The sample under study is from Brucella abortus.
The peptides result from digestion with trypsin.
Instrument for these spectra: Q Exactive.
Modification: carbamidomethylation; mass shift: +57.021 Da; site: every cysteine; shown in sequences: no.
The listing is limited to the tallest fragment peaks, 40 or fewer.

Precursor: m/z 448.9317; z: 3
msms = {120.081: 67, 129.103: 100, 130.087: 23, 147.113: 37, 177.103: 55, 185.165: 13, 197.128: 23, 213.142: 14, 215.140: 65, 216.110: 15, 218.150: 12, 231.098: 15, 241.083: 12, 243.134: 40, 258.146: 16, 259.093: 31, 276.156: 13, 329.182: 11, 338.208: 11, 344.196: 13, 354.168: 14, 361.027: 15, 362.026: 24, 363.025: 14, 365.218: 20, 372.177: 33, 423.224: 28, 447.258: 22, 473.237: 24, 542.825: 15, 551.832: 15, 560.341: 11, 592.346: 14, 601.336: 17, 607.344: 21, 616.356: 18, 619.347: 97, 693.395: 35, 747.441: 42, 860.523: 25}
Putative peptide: IEELLKPVFEK
Match probability: 99%
Other possibilities: none in contention
Mods: none; Precursor mass error: +2.4 ppm; Matched intensity: 73%; Bonds covered: 9 of 10; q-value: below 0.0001; Protein: ABC transporter, periplasmic substrate-binding protein, hypothetical (BruAb1_0220, Q57FF5); Location: 259-269; Observed mass: 1343.773 Da; Order taken from the database: P7-V8
Fragment annotation: 120.08 [immonium F], 129.10 [y1-H2O], 130.09 [y1-NH3], 147.11 [y1], 197.13 [PV internal], 215.14 [a2], 231.10 [EE-CO internal], 241.08 [EE-H2O internal], 243.13 [b2], 258.15 [y2-H2O], 259.09 [EE internal], 276.16 [y2], 344.20 [PVF internal], 354.17 [b3-H2O], 365.22 [y6-H2O²⁺], 372.18 [b3], 423.22 [y3], 542.83 [y9-H2O²⁺], 551.83 [y9²⁺], 601.34 [y5-H2O], 607.34 [y10-H2O²⁺], 616.36 [y10²⁺], 619.35 [y5], 747.44 [y6], 860.52 [y7]